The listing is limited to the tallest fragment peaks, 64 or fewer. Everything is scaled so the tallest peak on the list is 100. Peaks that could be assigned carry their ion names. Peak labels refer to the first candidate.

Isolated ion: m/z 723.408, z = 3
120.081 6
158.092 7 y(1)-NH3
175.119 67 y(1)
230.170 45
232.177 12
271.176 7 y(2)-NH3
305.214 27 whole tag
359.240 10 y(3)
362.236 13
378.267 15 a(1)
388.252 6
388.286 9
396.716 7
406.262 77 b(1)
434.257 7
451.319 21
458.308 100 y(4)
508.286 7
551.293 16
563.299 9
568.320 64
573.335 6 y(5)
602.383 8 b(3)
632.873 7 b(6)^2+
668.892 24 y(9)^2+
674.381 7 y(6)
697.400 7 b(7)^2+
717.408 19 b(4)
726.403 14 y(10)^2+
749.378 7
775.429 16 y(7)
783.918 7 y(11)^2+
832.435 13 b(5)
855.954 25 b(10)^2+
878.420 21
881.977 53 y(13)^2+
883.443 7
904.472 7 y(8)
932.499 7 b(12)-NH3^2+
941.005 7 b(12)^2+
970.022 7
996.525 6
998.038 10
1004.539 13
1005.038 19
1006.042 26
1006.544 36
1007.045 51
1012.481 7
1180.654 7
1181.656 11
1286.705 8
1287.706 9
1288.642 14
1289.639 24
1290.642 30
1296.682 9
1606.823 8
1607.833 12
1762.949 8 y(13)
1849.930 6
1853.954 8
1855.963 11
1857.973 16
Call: (tmtpro)-TPVDDK(tmtpro)ETTDVAIR
Reliability: 99%
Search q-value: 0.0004

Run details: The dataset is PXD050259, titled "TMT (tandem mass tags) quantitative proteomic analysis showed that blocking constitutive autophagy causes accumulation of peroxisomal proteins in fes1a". Sample: Arabidopsis thaliana. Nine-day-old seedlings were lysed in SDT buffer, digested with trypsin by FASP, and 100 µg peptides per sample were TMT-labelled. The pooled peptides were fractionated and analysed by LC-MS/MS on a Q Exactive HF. Experimental condition: material: seedlings; medium: MS solid medium. Digestion enzyme: trypsin. Spectra were acquired by HCD fragmentation; the instrument was Q Exactive HF.